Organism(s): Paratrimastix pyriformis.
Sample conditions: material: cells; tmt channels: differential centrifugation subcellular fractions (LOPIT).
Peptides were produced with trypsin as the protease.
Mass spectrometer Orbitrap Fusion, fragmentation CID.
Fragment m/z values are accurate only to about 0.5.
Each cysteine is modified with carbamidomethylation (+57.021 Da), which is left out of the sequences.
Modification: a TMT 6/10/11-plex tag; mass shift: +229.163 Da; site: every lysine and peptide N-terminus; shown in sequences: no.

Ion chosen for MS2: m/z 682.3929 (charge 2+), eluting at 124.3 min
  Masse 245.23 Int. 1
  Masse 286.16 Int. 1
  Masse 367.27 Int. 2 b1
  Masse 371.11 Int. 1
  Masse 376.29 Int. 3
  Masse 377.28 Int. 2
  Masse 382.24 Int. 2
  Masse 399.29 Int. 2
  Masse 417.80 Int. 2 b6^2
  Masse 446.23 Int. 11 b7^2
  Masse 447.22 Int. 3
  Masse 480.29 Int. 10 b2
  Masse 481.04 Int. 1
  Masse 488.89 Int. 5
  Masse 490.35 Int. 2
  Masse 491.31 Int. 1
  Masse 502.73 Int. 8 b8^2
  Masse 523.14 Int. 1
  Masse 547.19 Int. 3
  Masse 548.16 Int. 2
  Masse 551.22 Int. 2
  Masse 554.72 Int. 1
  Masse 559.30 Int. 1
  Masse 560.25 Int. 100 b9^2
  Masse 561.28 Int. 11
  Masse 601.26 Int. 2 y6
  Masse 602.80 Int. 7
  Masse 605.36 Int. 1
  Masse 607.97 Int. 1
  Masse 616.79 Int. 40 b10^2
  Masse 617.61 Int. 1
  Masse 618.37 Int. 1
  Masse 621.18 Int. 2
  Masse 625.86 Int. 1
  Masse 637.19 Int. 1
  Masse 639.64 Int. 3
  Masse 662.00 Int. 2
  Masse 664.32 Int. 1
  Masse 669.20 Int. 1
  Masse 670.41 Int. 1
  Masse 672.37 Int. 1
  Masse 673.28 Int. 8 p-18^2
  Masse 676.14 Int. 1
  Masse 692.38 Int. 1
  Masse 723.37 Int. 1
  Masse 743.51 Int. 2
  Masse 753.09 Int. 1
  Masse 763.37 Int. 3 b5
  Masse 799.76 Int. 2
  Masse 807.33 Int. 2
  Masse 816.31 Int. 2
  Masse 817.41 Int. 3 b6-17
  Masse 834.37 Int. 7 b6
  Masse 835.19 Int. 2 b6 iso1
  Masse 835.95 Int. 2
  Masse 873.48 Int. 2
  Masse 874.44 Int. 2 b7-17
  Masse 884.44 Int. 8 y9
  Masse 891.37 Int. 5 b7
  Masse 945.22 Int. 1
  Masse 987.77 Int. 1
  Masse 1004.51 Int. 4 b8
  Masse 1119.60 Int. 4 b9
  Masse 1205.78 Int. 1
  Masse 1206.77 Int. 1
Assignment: HIPDAAGLDLL [0.99]
Chemical formula: C59[13C]4H103N14[15N]O18; Calculated monoisotopic mass: 1362.7710 Da; Explained intensity: 71%; Bonds covered: 8 of 10; Protein's organism: Paratrimastix pyriformis; Neutral mass: 1362.771 Da; Cleavage: one end was not made by the enzyme